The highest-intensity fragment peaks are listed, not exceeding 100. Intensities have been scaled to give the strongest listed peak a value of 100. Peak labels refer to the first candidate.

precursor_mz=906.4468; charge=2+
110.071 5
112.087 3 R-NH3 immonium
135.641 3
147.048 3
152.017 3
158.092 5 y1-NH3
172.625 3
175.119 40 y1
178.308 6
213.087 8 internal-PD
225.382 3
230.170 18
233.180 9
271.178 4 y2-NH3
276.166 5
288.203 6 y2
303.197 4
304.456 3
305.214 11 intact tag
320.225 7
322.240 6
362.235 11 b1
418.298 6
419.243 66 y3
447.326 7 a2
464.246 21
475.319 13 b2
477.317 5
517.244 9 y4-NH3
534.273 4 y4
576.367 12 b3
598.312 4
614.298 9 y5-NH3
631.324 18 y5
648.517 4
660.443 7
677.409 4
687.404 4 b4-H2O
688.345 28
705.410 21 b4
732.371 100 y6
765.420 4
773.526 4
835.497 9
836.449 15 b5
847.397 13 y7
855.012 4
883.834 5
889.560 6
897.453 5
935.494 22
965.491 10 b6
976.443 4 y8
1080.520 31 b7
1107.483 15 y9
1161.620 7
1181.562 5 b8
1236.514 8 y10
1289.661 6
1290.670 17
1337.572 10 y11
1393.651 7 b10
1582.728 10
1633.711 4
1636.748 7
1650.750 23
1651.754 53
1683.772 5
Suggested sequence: [TMTpro]-GLTEMEDTPDMLR (confident, 99%)
Formula: C69[13C]7H127N17[15N]2O27S2
Calculated monoisotopic mass: 1810.8766 Da
Mass error: +1.4 ppm
Explained intensity: 57%
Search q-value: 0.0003

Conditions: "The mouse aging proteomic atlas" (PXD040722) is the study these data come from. The specimen is from Mus musculus. Tissue pulverised in liquid nitrogen; whole-tissue lysate in Laemmli buffer or low-soluble fraction after SDS/water washes; S-Trap trypsin digestion, TMT16plex labelling, high-pH RP fractionation; nano-LC C18 on Orbitrap Fusion Lumos, positive DDA. Experimental condition: strain: C57BL/6J; genotype: wild type; mixed in run: ages 6, 15, 24 and 30 months. Enzymatic digestion was performed using trypsin. Spectra were acquired on Orbitrap Fusion Lumos.